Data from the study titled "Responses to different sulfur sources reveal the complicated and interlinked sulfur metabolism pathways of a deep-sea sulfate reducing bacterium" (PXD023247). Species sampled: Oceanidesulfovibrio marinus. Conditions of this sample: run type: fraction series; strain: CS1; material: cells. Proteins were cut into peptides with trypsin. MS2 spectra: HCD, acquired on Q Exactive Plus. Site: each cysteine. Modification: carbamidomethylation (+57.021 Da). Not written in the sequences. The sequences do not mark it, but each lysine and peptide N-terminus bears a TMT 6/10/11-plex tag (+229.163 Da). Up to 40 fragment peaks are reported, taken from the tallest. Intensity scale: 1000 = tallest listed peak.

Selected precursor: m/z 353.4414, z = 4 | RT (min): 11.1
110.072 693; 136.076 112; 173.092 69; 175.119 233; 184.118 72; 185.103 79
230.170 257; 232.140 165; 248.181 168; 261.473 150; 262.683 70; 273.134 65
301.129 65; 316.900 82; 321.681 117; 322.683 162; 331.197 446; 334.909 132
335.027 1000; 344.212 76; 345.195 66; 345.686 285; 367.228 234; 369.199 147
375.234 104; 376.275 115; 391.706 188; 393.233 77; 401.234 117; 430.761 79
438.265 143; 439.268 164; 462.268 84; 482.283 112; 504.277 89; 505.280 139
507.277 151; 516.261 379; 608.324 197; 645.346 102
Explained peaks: 175.119 (y1), 232.140 (y2), 369.199 (y3), 185.103 (y3^2), 482.283 (y4), 645.346 (y5), 391.706 (y6^2), 261.473 (y6^3), 344.212 (b1), 401.234 (b2), 516.261 (b3), 110.072 (imm. H), 136.076 (imm. Y), 230.170 (whole tag)
Best match: NGDIHYIHGR, 99%
Elemental formula: C59[13C]4H96N19[15N]O17
Mass error: -0.1 ppm
Explained intensity: 39%
Stretches of unproven order: none